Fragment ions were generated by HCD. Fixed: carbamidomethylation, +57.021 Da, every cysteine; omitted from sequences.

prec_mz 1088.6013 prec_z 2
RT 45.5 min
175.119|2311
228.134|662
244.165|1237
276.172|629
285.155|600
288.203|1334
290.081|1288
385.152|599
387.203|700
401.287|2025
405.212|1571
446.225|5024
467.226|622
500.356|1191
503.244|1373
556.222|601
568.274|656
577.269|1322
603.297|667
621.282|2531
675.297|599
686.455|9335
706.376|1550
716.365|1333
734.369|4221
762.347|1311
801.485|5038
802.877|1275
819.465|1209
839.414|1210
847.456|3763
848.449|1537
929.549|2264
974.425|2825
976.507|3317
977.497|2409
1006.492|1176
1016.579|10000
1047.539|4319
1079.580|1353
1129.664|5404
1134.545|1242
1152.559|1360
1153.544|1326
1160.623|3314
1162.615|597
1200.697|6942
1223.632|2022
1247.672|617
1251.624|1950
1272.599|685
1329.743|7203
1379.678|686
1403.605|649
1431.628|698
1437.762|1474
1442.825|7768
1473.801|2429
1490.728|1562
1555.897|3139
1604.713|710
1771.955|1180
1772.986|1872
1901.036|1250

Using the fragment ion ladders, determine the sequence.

Taking the precursor at m/z 1088.6013 with its charge of 2+, we get a neutral mass of 2175.188 Da.

With water plus a proton (19.018) as the starting point, the y ladder from the C-terminus reads:
y1 175.119: +156.101 = R
y2 288.203: +113.084 = L/I
y3 401.287: +113.084 = L/I
y4 500.356: +99.069 = V
y(n) 686.455: +186.099 = tentatively W, or S + V, order unknown
y(n) 801.485: +115.030 = a mass that would fit D
y(n) 929.549: +128.064 = Q
y(n) 1016.579: +87.030 = S
y(n) 1129.664: +113.085 = L/I
y(n) 1200.697: +71.033 = A
y(n) 1329.743: +129.046 = E
y(n) 1442.825: +113.082 = L/I
y(n) 1555.897: +113.072 = L/I
y(n) 1771.955: +216.058 = tentatively D + T, or E + S, order unknown
MH+ - last y ion: 404.24 = unidentified residues

b series, read from the N-terminus, starting from a proton (1.007):
b2 276.172: +275.165 = tentatively F + K, order unknown
b3 405.212: +129.040 = E
b5 621.282: +216.070 = tentatively D + T, or E + S, order unknown
b6 734.369: +113.087 = L/I
b7 847.456: +113.087 = L/I
b8 976.507: +129.051 = E
b9 1047.539: +71.032 = A
b10 1160.623: +113.084 = L/I
b11 1247.672: +87.049 = S

So far the sequence reads [275.165 Da]E[216.070 Da]LLEALSQ[115.030 Da][186.099 Da]VLLR, with masses in place of the unread parts. L stands for leucine or isoleucine, which have the same mass.

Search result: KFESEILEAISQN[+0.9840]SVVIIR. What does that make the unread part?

275.165 Da is KF, whose residues add up to 275.163.
216.070 Da is SE, whose residues add up to 216.075.
115.030 Da is N[+0.9840], whose residues add up to 115.027.
186.099 Da is SV, whose residues add up to 186.100.
The whole peptide comes to 2175.179 Da, against 2175.188 measured.

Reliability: high
Fragment assignments:
y1	175.119
y2	288.203
y3	401.287
y4	500.356
y6	686.455
y7	801.485
y8	929.549
y9	1016.579
y10	1129.664
y11	1200.697
y12	1329.743
y13	1442.825
y14	1555.897
y16	1771.955
y17	1901.036
b2	276.172
b3	405.212
b5	621.282
b6	734.369
b7	847.456
b8	976.507
b9	1047.539
b10	1160.623
b11	1247.672
b13	1490.728
b3-H2O	387.203
b6-H2O	716.365
a6	706.376
a7	819.465
precursor-H2O²⁺	1079.580